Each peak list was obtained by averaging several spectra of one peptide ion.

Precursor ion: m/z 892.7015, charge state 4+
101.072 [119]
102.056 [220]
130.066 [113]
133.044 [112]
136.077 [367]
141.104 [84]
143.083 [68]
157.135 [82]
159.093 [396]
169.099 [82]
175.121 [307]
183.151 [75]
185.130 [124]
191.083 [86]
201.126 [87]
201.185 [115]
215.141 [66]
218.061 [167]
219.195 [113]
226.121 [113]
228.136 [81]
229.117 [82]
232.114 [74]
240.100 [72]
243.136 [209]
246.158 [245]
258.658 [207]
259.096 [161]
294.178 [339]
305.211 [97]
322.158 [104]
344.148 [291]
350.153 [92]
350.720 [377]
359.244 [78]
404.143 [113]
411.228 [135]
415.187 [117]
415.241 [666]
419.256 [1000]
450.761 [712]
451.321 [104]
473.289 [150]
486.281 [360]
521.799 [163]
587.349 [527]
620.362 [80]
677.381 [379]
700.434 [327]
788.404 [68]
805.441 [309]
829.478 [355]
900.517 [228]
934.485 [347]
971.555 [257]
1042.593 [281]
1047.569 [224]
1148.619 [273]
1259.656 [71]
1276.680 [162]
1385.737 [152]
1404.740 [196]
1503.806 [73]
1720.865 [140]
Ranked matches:
1. [iTRAQ8plex]-NPALEAAALDDIYWGC[Carbamidomethyl]VQQTLEQGFNIAR [99%]
Modifications: an iTRAQ 8-plex tag on the N-terminus and carbamidomethylation on C16
Matched intensity: 71%
Source protein: 3-ketoacyl-CoA thiolase FadA (fadA, P21151)
Position in protein: 42-70
Organism: Escherichia coli
Residues whose order the peaks leave open: P2-A3, L9-D11, I12-W14, G15-C16
Explained peaks: Q immonium = 101.072; E immonium = 102.056; C(cam) immonium = 133.044; Y immonium = 136.077; int. PA-CO = 141.104; int. AA = 143.083; int. AL-CO = 157.135; W immonium = 159.093; int. PA = 169.099; y1 = 175.121; int. AL = 185.130; int. LD-CO = 201.126; int. TL = 215.141; int. GC[Carbamidomethyl] = 218.061; int. VQ = 228.136; int. LD = 229.117; int. LE = 243.136; y2 = 246.158; whole tag = 305.211; int. YW-CO = 322.158; int. LDD = 344.148; int. YW = 350.153; y3 = 359.244; int. WGC[Carbamidomethyl] = 404.143; int. PALE = 411.228; int. ALDD = 415.187; b1 = 419.256; y4 = 473.289; b3 = 587.349; y5 = 620.362; y6 = 677.381; b4 = 700.434; y7 = 805.441; b5 = 829.478; b6 = 900.517; y8 = 934.485; b7 = 971.555; b8 = 1042.593; y9 = 1047.569; y10 = 1148.619; y11-NH3 = 1259.656; y11 = 1276.680; b11 = 1385.737; y12 = 1404.740; y13 = 1503.806; y15 = 1720.865

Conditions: organism=Escherichia coli. Peptides were fragmented with HCD.